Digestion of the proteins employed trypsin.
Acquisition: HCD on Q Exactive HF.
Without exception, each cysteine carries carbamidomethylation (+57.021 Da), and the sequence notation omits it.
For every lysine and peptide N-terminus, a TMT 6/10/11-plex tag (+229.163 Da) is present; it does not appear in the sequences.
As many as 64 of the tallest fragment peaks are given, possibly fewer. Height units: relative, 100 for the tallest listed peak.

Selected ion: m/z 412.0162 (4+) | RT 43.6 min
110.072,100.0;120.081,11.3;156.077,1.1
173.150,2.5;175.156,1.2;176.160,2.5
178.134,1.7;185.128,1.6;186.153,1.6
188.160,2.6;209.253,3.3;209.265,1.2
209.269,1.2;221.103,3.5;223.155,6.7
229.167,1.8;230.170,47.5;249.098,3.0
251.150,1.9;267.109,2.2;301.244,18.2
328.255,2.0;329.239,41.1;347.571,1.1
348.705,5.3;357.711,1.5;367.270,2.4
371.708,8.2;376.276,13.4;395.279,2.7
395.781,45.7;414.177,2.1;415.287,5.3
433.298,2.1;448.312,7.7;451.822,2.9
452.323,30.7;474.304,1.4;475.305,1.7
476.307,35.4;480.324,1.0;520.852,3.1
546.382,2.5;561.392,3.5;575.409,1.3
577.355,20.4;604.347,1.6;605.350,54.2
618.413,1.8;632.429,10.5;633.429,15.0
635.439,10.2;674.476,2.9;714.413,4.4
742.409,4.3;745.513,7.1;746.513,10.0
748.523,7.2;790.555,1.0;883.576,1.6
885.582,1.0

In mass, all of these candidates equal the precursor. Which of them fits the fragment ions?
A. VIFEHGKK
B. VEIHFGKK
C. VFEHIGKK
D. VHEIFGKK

C fits best.

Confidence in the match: near certain, 99%
Fragment annotation: y1 +K (376.276), y2++ +K (367.270), y3 +G (790.555), y3++ (395.781), y4++ +I (452.323), y5++ +H (520.852), y5+++ (347.571), b1 +V (329.239), b2 +F (476.307), b3 +E (605.350), b4 +H (742.409), b4++ (371.708), a1 (301.244), a2 (448.312), a3 (577.355), a4 (714.413), HI-CO internal (223.155), EH-H2O internal (249.098), HI internal (251.150), EH internal (267.109), FEH internal (414.177), GK internal (415.287), imm H (110.072), imm F (120.081), cleaved tag (230.170)